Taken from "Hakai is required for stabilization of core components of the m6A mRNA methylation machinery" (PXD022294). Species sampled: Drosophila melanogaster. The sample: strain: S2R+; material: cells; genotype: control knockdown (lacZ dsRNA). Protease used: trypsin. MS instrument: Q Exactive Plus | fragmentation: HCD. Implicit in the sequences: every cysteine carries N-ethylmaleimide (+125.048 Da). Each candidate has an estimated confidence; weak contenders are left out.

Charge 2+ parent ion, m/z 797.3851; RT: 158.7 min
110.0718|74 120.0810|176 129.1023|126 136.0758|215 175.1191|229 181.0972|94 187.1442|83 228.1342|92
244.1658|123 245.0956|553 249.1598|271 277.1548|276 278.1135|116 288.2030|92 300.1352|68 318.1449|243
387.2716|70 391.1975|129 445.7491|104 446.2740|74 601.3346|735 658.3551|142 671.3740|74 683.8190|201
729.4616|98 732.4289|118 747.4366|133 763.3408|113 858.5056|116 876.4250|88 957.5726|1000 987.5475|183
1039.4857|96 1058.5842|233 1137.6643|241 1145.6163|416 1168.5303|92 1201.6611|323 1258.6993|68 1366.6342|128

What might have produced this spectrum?
LNPTEYLTSTACR [99%]

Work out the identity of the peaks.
{"y1+": 175.1191, "imm(Y)": 136.0758, "y11++": 683.8190, "y11+": 1366.6342, "y6+": 763.3408, "y8+": 1039.4857, "y9+": 1168.5303, "b2+": 228.1342, "y7+": 876.4250}
Apparently also in the isolation window: FSTLSAEETQLVLR (2+, m/z 797.43): y2+ 288.2030, y3+ 387.2716, y6+ 729.4616, y7+ 858.5056, y8+ 987.5475, y9+ 1058.5842, y10+ 1145.6163, y11+ 1258.6993